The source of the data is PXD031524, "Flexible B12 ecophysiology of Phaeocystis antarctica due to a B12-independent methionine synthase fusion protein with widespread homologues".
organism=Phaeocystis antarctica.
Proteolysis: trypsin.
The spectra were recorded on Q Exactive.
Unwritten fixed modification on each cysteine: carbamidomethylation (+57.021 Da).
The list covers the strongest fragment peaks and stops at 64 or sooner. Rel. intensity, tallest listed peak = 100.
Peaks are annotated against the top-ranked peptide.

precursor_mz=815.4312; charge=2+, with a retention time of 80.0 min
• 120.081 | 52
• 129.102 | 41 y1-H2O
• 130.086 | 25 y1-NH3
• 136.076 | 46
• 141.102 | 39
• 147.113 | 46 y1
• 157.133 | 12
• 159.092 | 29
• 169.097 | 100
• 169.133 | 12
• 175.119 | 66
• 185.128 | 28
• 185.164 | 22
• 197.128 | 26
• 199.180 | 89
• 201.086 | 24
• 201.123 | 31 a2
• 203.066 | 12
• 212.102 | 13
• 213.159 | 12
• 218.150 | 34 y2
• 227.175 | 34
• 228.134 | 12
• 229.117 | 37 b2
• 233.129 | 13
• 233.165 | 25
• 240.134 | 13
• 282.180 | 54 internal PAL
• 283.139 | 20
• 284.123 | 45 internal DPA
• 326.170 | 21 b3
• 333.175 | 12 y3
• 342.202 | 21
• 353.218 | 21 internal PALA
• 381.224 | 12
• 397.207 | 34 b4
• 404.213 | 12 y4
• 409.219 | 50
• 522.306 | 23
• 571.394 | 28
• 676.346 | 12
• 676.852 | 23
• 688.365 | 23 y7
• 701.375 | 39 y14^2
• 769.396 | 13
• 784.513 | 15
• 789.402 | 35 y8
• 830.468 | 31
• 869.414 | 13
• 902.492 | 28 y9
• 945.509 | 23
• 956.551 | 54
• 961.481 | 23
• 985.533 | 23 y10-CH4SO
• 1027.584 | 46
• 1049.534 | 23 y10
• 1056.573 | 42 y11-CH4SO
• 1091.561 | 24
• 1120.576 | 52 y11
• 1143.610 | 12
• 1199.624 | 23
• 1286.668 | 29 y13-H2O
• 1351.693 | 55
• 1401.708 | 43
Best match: IDPALAM[+15.9949]LTNGLADAK
Confidence in the match: almost certain, 99%
Modifications: oxidation on M7
Calculated monoisotopic mass: 1628.8444 Da
Error: +2.1 ppm
Cleavages seen: 12 of 15
From protein: STI1 domain-containing protein (PANT1444_LOCUS3404, A0A7S0E4X2)
Position in protein: 98-113
Observed mass: 1628.848 Da
Residues whose order the peaks leave open: I1-D2, N10-L12